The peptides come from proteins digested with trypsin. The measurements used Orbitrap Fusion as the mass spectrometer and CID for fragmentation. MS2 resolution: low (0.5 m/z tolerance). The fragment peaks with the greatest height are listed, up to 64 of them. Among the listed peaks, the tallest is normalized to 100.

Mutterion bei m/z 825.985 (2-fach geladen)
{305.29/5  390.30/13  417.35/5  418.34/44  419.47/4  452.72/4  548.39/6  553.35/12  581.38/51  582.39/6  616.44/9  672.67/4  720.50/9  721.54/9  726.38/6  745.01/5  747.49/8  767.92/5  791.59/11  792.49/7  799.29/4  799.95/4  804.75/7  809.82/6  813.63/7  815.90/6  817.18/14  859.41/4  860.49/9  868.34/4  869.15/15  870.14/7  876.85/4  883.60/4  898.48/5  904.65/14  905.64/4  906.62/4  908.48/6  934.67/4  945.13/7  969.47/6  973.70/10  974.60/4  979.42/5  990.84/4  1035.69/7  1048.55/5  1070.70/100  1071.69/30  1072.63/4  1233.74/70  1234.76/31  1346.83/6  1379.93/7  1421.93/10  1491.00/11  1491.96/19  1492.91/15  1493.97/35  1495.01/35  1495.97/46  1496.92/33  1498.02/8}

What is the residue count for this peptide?
Length: 12 residues.

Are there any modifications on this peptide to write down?
Yes, report a TMTpro tag on the N-terminus.

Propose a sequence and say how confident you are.
(+304.21)-LYPILMSSGLPR
Assignment confidence: 0.99

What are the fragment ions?
616.44 (y(6)) | 747.49 (y(7) +M) | 860.49 (y(8) +L) | 973.70 (y(9) +I) | 1070.70 (y(10) +P) | 1233.74 (y(11) +Y) | 418.34 (b(1) +(+304.21)-L) | 581.38 (b(2) +Y) | 791.59 (b(4) +PI) | 904.65 (b(5) +L) | 1035.69 (b(6) +M) | 1379.93 (b(10)) | 390.30 (a(1)) | 553.35 (a(2)) | 817.18 (p-H2O²⁺) | 419.47 (b(1)+i) | 582.39 (b(2)+i) | 905.64 (b(5)+i) | 974.60 (y(9)+i) | 1071.69 (y(10)+i) | 1234.76 (y(11)+i)

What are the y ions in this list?
y6, y7, y8, y9, y10 and y11.

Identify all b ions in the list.
b1, b2, b4, b5, b6 and b10.

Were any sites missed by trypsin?
It has none.